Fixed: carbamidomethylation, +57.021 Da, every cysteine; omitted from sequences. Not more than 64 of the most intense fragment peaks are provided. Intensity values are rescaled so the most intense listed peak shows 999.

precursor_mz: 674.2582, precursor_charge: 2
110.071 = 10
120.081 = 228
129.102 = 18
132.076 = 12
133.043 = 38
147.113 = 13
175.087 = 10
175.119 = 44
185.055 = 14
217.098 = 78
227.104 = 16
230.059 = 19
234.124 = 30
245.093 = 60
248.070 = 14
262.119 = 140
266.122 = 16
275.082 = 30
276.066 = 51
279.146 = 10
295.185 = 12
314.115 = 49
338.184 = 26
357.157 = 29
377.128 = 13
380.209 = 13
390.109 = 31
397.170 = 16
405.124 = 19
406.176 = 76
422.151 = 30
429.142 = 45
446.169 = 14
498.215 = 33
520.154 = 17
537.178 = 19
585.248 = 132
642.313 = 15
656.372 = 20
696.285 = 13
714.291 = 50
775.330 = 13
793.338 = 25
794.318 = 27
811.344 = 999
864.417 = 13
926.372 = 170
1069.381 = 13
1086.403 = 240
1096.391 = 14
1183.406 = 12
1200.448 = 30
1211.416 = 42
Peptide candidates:
1) FNCDPESCYR (firm, 99%)
Chemical formula: C55H78N16O20S2; Calculated monoisotopic mass: 1346.5020 Da; Precursor mass error: -0.1 ppm; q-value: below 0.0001; Protein: Alpha-1,4 glucan phosphorylase (TGME49_310670, S8EYF4); Position in protein: 87-96; Species: Toxoplasma gondii; Observed mass: 1346.502 Da; Order taken from the database: none
Marked peaks: {"175.12": "y1", "338.18": "y2", "498.22": "y3", "585.25": "y4", "714.29": "y5", "811.34": "y6", "406.18": "y6^2", "926.37": "y7", "1086.40": "y8", "1200.45": "y9", "262.12": "b2", "422.15": "b3", "537.18": "b4", "696.29": "y5-H2O", "793.34": "y6-H2O", "794.32": "y6-NH3", "397.17": "y6-H2O^2", "1069.38": "y8-NH3", "245.09": "b2-NH3", "405.12": "b3-NH3", "520.15": "b4-NH3", "234.12": "a2", "227.10": "PE internal", "230.06": "SC-H2O internal", "248.07": "SC internal", "275.08": "NC internal", "276.07": "CD internal", "390.11": "NCD internal", "120.08": "Imm-F", "133.04": "Imm-C(cam)"}

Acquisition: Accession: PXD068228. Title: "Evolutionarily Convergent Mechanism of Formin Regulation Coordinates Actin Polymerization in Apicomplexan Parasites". The sample was taken from Toxoplasma gondii ME49. The sample: strain: ME49; extract: in-gel tryptic digest. Enzymatic digestion was performed using trypsin. The peptides were measured on Orbitrap Eclipse.